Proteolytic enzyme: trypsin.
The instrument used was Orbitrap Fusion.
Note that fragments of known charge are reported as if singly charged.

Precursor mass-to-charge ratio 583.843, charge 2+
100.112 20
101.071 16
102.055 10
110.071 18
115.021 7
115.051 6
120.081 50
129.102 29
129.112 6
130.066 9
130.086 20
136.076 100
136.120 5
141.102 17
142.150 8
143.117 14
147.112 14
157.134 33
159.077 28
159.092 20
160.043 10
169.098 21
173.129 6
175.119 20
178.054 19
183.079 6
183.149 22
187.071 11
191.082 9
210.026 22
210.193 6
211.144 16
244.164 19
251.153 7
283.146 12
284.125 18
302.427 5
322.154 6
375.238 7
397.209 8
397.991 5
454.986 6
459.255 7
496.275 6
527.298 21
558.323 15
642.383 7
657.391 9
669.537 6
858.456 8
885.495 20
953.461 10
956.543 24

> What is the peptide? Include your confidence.
* LPADLVVTNPK - 99%

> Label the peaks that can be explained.
mz,ion
129.102,y1-H2O
130.086,y1-NH3
147.112,y1
183.149,a2
211.144,b2
244.164,y2
284.125,internal PAD
397.209,b4
459.255,y4
496.275,internal PADLV
527.298,y10++
558.323,y5
657.391,y6
885.495,y8
956.543,y9

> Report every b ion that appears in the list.
b2 and b4.

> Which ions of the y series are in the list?
y1, y2, y4, y5, y6, y8, y9 and y10.